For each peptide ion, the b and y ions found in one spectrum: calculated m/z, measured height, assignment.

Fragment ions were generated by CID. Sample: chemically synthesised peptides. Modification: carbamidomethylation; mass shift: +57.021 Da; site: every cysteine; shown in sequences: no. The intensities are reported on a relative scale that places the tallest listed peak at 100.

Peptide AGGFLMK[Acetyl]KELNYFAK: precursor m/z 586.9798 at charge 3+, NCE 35
m/z: 186.087 Int.: 1.0 "b3"
m/z: 218.150 Int.: 2.0 "y2"
m/z: 333.156 Int.: 8.0 "b4"
m/z: 365.218 Int.: 3.0 "y3"
m/z: 378.208 Int.: 2.0 "y6²⁺"
m/z: 438.244 Int.: 2.0 "b8²⁺"
m/z: 446.240 Int.: 14.0 "b5"
m/z: 502.765 Int.: 27.0 "b9²⁺"
m/z: 506.777 Int.: 19.0 "y8²⁺"
m/z: 528.282 Int.: 10.0 "y4"
m/z: 559.307 Int.: 37.0 "b10²⁺"
m/z: 577.280 Int.: 9.0 "b6"
m/z: 591.830 Int.: 2.0 "y9²⁺"
m/z: 616.329 Int.: 8.0 "b11²⁺"
m/z: 642.325 Int.: 43.0 "y5"
m/z: 657.350 Int.: 74.0 "y10²⁺"
m/z: 697.860 Int.: 4.0 "b12²⁺"
m/z: 713.892 Int.: 100.0 "y11²⁺"
m/z: 747.386 Int.: 11.0 "b7"
m/z: 755.409 Int.: 19.0 "y6"
m/z: 771.395 Int.: 6.0 "b13²⁺"
m/z: 787.426 Int.: 22.0 "y12²⁺"
m/z: 806.913 Int.: 15.0 "b14²⁺"
m/z: 815.937 Int.: 76.0 "y13²⁺"
m/z: 844.447 Int.: 48.0 "y14²⁺"
m/z: 875.481 Int.: 2.0 "b8"
m/z: 884.451 Int.: 8.0 "y7"
m/z: 1004.523 Int.: 6.0 "b9"
m/z: 1012.546 Int.: 1.0 "y8"

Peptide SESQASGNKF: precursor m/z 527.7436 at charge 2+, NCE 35
m/z: 166.086 Int.: 22.0 "y1"
m/z: 217.082 Int.: 47.0 "b2"
m/z: 294.181 Int.: 10.0 "y2"
m/z: 304.114 Int.: 8.0 "b3"
m/z: 408.224 Int.: 7.0 "y3"
m/z: 419.706 Int.: 26.0 "y8²⁺"
m/z: 432.173 Int.: 13.0 "b4"
m/z: 445.204 Int.: 24.0 "b9²⁺"
m/z: 465.246 Int.: 33.0 "y4"
m/z: 484.228 Int.: 4.0 "y9²⁺"
m/z: 503.210 Int.: 37.0 "b5"
m/z: 552.278 Int.: 59.0 "y5"
m/z: 590.242 Int.: 19.0 "b6"
m/z: 623.315 Int.: 44.0 "y6"
m/z: 647.263 Int.: 3.0 "b7"
m/z: 751.373 Int.: 13.0 "y7"
m/z: 761.306 Int.: 12.0 "b8"
m/z: 838.405 Int.: 100.0 "y8"
m/z: 889.401 Int.: 48.0 "b9"

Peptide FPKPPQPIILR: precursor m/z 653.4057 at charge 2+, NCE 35
m/z: 245.128 Int.: 6.0 "b2"
m/z: 288.203 Int.: 2.0 "y2"
m/z: 373.223 Int.: 18.0 "b3"
m/z: 401.287 Int.: 1.0 "y3"
m/z: 418.771 Int.: 3.0 "y7²⁺"
m/z: 453.266 Int.: 1.0 "b8²⁺"
m/z: 467.298 Int.: 56.0 "y8²⁺"
m/z: 470.276 Int.: 4.0 "b4"
m/z: 531.345 Int.: 90.0 "y9²⁺"
m/z: 567.329 Int.: 2.0 "b5"
m/z: 579.872 Int.: 8.0 "y10²⁺"
m/z: 611.424 Int.: 6.0 "y5"
m/z: 695.388 Int.: 1.0 "b6"
m/z: 739.482 Int.: 1.0 "y6"
m/z: 836.535 Int.: 42.0 "y7"
m/z: 933.588 Int.: 100.0 "y8"
m/z: 1018.608 Int.: 2.0 "b9"
m/z: 1061.683 Int.: 7.0 "y9"
m/z: 1131.693 Int.: 2.0 "b10"
m/z: 1158.736 Int.: 2.0 "y10"

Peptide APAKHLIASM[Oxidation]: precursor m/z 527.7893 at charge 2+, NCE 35
m/z: 166.053 Int.: 21.0 "y1"
m/z: 169.097 Int.: 2.5 "b2"
m/z: 240.134 Int.: 3.7 "b3"
m/z: 253.085 Int.: 48.1 "y2"
m/z: 324.122 Int.: 45.7 "y3"
m/z: 366.232 Int.: 4.9 "b7²⁺"
m/z: 368.229 Int.: 8.6 "b4"
m/z: 401.750 Int.: 7.4 "b8²⁺"
m/z: 437.206 Int.: 24.7 "y4"
m/z: 443.744 Int.: 11.1 "y8²⁺"
m/z: 445.266 Int.: 29.6 "b9²⁺"
m/z: 492.271 Int.: 54.3 "y9²⁺"
m/z: 505.288 Int.: 6.2 "b5"
m/z: 550.291 Int.: 8.6 "y5"
m/z: 618.372 Int.: 38.3 "b6"
m/z: 687.349 Int.: 14.8 "y6"
m/z: 731.456 Int.: 100.0 "b7"
m/z: 802.493 Int.: 53.1 "b8"
m/z: 815.444 Int.: 6.2 "y7"
m/z: 886.482 Int.: 12.3 "y8"
m/z: 889.525 Int.: 28.4 "b9"
m/z: 983.534 Int.: 1.2 "y9"

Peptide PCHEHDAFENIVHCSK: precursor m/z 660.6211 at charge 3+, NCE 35
m/z: 234.145 Int.: 2.9 "y2"
m/z: 258.091 Int.: 11.8 "b2"
m/z: 266.121 Int.: 1.5 "y4²⁺"
m/z: 315.655 Int.: 1.5 "y5²⁺"
m/z: 331.129 Int.: 8.8 "b5²⁺"
m/z: 372.197 Int.: 16.2 "y6²⁺"
m/z: 388.643 Int.: 14.7 "b6²⁺"
m/z: 394.175 Int.: 16.2 "y3"
m/z: 395.150 Int.: 7.4 "b3"
m/z: 424.161 Int.: 17.7 "b7²⁺"
m/z: 429.219 Int.: 11.8 "y7²⁺"
m/z: 493.740 Int.: 4.4 "y8²⁺"
m/z: 497.695 Int.: 25.0 "b8²⁺"
m/z: 524.192 Int.: 13.2 "b4"
m/z: 531.234 Int.: 47.1 "y4"
m/z: 562.217 Int.: 41.2 "b9²⁺"
m/z: 567.274 Int.: 13.2 "y9²⁺"
m/z: 602.793 Int.: 29.4 "y10²⁺"
m/z: 619.238 Int.: 100.0 "b10²⁺"
m/z: 630.303 Int.: 83.8 "y5"
m/z: 675.780 Int.: 29.4 "b11²⁺"
m/z: 725.314 Int.: 20.6 "b12²⁺"
m/z: 728.836 Int.: 20.6 "y12²⁺"
m/z: 743.387 Int.: 19.1 "y6"
m/z: 776.278 Int.: 11.8 "b6"
m/z: 793.357 Int.: 32.3 "y13²⁺"
m/z: 847.315 Int.: 11.8 "b7"
m/z: 857.430 Int.: 29.4 "y7"
m/z: 861.886 Int.: 89.7 "y14²⁺"
m/z: 873.859 Int.: 8.8 "b14²⁺"
m/z: 917.375 Int.: 5.9 "b15²⁺"
m/z: 941.902 Int.: 8.8 "y15²⁺"
m/z: 986.472 Int.: 13.2 "y8"
m/z: 994.384 Int.: 7.4 "b8"
m/z: 1123.426 Int.: 7.4 "b9"
m/z: 1133.541 Int.: 10.3 "y9"
m/z: 1204.578 Int.: 5.9 "y10"
m/z: 1237.469 Int.: 4.4 "b10"
m/z: 1449.622 Int.: 4.4 "b12"

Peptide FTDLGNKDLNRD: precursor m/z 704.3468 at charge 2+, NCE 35
m/z: 249.123 Int.: 4.3 "b2"
m/z: 290.146 Int.: 2.9 "y2"
m/z: 364.150 Int.: 23.2 "b3"
m/z: 380.701 Int.: 4.3 "y6²⁺"
m/z: 404.189 Int.: 10.1 "y3"
m/z: 437.723 Int.: 5.8 "y7²⁺"
m/z: 446.214 Int.: 2.9 "b8²⁺"
m/z: 466.233 Int.: 11.6 "y8²⁺"
m/z: 477.234 Int.: 4.3 "b4"
m/z: 502.756 Int.: 2.9 "b9²⁺"
m/z: 517.273 Int.: 66.7 "y4"
m/z: 522.775 Int.: 100.0 "y9²⁺"
m/z: 534.256 Int.: 4.3 "b5"
m/z: 559.777 Int.: 1.4 "b10²⁺"
m/z: 580.289 Int.: 63.8 "y10²⁺"
m/z: 630.813 Int.: 49.3 "y11²⁺"
m/z: 632.300 Int.: 49.3 "y5"
m/z: 637.828 Int.: 56.5 "b11²⁺"
m/z: 648.299 Int.: 15.9 "b6"
m/z: 760.395 Int.: 24.6 "y6"
m/z: 776.394 Int.: 7.2 "b7"
m/z: 874.438 Int.: 24.6 "y7"
m/z: 891.421 Int.: 34.8 "b8"
m/z: 931.459 Int.: 88.4 "y8"
m/z: 1004.505 Int.: 5.8 "b9"
m/z: 1044.543 Int.: 14.5 "y9"
m/z: 1118.548 Int.: 2.9 "b10"
m/z: 1159.570 Int.: 15.9 "y10"

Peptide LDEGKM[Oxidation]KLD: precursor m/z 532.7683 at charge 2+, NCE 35
m/z: 229.118 Int.: 18.3 "b2"
m/z: 247.129 Int.: 9.9 "y2"
m/z: 261.633 Int.: 1.4 "y4²⁺"
m/z: 354.191 Int.: 5.6 "y6²⁺"
m/z: 358.161 Int.: 7.0 "b3"
m/z: 375.224 Int.: 5.6 "y3"
m/z: 409.707 Int.: 100.0 "b7²⁺"
m/z: 415.182 Int.: 2.8 "b4"
m/z: 418.713 Int.: 71.8 "y7²⁺"
m/z: 466.250 Int.: 100.0 "b8²⁺"
m/z: 476.226 Int.: 40.8 "y8²⁺"
m/z: 522.259 Int.: 5.6 "y4"
m/z: 543.277 Int.: 2.8 "b5"
m/z: 650.354 Int.: 4.2 "y5"
m/z: 690.313 Int.: 4.2 "b6"
m/z: 707.376 Int.: 25.3 "y6"
m/z: 818.408 Int.: 29.6 "b7"
m/z: 836.418 Int.: 12.7 "y7"
m/z: 951.445 Int.: 7.0 "y8"